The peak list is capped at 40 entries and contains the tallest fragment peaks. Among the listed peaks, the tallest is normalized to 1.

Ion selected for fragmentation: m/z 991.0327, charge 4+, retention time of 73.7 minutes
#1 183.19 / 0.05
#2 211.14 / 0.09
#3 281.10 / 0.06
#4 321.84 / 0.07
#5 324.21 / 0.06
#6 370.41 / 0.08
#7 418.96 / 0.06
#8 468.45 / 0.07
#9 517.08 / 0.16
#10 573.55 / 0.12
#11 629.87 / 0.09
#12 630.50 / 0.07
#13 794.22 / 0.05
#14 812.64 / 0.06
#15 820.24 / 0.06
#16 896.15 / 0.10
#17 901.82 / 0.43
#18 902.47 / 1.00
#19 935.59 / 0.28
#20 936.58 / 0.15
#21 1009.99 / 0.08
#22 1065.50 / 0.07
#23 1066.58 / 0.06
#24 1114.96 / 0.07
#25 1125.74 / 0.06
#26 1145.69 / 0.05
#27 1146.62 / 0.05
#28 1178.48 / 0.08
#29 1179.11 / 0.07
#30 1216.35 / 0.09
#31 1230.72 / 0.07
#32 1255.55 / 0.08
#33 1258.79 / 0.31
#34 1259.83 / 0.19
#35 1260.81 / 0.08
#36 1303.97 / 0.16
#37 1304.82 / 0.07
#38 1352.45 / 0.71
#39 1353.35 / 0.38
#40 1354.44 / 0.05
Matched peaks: y9 1065.50, y22++ 1125.74, y25++ +GTT 1255.55, y26++ +P 1303.97, y27++ +P 1352.45, y27+++ 901.82, y30+++ +PLL 1009.99, b6++ 321.84, b7++ +P 370.41, b8++ +P 418.96, b9 +V 935.59, b9++ 468.45, b10++ +P 517.08, b11 +L 1145.69, b11++ 573.55, b12 +L 1258.79, b12++ 629.87, y27-H2O+++ or y27-NH3+++ 896.15, b9 iso1 936.58, y9 iso1 1066.58, b12 iso1 1259.83
Candidate: RPPPPPPPVPLLPPGTTSSAGPSTTLPSKAPSTLDFTER, 90%
Modifications: none
Formula: C179H286N46O55
Calculated monoisotopic mass: 3960.0997 Da
Explained intensity: 57%
Cleavages seen: 11 of 38
From protein: Synaptojanin-1 (Synj1, Q8CHC4)
Position in protein: 1536-1574
Protein's organism: Mus musculus
Stretches of unproven order: R1-P6, G15-T17, S18-A30, P31-R39

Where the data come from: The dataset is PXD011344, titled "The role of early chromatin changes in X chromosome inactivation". The sample is from Mus musculus. Sample conditions: strain: TX1072 female embryonic stem cell line or derived clone; material: embryonic stem cell nuclear extract; extract: anti-FLAG immunoprecipitation, on-bead digest. Protein cleavage by trypsin. Fragmentation: HCD; instrument: Orbitrap Fusion. Expect fragment mass errors of up to 0.5 m/z.